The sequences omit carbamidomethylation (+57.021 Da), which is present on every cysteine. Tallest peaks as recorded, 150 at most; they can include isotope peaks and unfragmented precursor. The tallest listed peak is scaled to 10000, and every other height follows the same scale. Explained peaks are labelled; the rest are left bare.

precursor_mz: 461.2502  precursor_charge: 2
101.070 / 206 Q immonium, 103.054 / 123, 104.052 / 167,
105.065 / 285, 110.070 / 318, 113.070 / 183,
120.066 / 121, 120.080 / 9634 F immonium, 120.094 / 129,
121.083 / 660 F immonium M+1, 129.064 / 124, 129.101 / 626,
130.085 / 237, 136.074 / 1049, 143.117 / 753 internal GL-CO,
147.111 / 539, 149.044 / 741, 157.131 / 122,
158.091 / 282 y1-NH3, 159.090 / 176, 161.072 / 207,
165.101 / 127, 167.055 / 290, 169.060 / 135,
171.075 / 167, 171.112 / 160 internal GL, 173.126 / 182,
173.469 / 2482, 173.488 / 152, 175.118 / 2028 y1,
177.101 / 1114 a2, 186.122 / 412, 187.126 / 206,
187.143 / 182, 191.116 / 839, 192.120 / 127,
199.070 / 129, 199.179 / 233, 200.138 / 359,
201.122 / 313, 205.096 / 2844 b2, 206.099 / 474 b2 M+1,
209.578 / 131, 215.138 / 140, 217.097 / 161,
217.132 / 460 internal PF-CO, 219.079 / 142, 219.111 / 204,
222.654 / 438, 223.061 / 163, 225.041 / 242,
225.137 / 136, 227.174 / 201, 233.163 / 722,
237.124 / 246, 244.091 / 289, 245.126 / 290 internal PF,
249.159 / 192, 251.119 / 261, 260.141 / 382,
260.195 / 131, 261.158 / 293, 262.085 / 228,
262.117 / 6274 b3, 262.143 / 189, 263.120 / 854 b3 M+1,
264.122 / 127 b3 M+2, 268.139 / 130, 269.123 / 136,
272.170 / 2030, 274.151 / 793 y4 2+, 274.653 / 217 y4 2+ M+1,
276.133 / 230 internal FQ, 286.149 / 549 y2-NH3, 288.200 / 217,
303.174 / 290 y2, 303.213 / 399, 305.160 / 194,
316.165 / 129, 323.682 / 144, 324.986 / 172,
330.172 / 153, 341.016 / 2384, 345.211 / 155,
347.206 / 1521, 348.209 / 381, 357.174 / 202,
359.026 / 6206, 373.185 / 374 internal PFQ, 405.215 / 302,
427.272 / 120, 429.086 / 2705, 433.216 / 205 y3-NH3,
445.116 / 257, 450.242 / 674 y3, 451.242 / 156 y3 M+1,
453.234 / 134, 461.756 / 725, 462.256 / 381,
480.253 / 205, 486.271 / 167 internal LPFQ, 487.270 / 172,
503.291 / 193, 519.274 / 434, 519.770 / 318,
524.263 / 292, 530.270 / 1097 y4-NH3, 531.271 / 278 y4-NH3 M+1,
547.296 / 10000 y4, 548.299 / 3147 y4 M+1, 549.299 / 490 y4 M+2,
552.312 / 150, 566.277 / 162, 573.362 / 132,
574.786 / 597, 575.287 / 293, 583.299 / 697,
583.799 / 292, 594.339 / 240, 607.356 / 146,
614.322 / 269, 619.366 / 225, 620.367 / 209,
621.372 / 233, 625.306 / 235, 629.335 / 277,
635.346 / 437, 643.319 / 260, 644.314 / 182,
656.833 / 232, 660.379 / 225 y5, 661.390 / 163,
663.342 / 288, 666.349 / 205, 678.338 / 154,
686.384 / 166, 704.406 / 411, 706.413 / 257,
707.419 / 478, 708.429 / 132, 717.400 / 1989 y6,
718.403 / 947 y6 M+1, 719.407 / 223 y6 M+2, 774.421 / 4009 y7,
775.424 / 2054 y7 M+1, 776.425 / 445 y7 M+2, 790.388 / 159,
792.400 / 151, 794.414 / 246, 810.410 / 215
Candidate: FGGLPFQR
Confidence: almost certain
Modified residues: none
Molecular formula: C44H64N12O10
Calculated mass: 920.4868 Da
Error: -1.1 ppm
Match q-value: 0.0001
Order taken from the database: none

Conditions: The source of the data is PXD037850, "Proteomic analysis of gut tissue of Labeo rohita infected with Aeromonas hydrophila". Species sampled: Labeo rohita. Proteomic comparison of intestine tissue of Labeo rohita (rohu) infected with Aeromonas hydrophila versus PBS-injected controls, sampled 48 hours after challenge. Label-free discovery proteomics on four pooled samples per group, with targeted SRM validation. SDS lysis, FASP trypsin digestion, C18 tip cleanup; 1 ug peptides on Easy-nLC 1200 with Orbitrap Fusion, 120 min gradient, DDA, label-free quantification. Conditions of this sample: material: intestine tissue; treatment: vehicle (PBS injection); time: 48 hours post infection. Proteolytic enzyme: trypsin. Measured on Orbitrap Fusion (HCD).